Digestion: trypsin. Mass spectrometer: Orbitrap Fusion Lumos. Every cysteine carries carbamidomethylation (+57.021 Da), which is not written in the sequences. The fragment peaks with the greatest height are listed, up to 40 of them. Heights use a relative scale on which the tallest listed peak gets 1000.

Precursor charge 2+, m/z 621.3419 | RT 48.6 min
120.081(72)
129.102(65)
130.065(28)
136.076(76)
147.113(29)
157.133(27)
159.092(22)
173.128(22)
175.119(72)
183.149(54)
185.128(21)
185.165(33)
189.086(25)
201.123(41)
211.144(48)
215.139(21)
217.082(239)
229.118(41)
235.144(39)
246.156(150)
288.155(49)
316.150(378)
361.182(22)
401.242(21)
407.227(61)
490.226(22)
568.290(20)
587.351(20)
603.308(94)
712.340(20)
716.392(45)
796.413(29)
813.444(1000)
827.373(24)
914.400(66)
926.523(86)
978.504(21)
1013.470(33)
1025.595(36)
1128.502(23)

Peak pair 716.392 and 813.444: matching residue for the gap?
The difference is 97.052, which corresponds to proline (P), residue mass 97.053.

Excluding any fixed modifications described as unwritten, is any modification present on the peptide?
Yes. The peptide carries the following: deamidation on N2.

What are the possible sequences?
TN[Deamidated]VIPIIEDAR (confidence 0.98)

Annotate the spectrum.
175.119 -> y_1, 183.149 -> internal IP-CO, 189.086 -> a_2, 211.144 -> internal IP, 217.082 -> b_2, 246.156 -> y_2, 288.155 -> a_3, 316.150 -> b_3, 361.182 -> y_3, 407.227 -> y_7^2, 490.226 -> y_4, 603.308 -> y_5, 716.392 -> y_6, 796.413 -> y_7-NH3, 813.444 -> y_7, 926.523 -> y_8, 978.504 -> b_9-H2O, 1025.595 -> y_9

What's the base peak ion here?
m/z 813.444 is assigned as y_7, that is, the last 7 residues (PIIEDAR), charge 1+.

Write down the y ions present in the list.
y1, y2, y3, y4, y5, y6, y7, y8 and y9.

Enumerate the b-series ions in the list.
b2 and b3.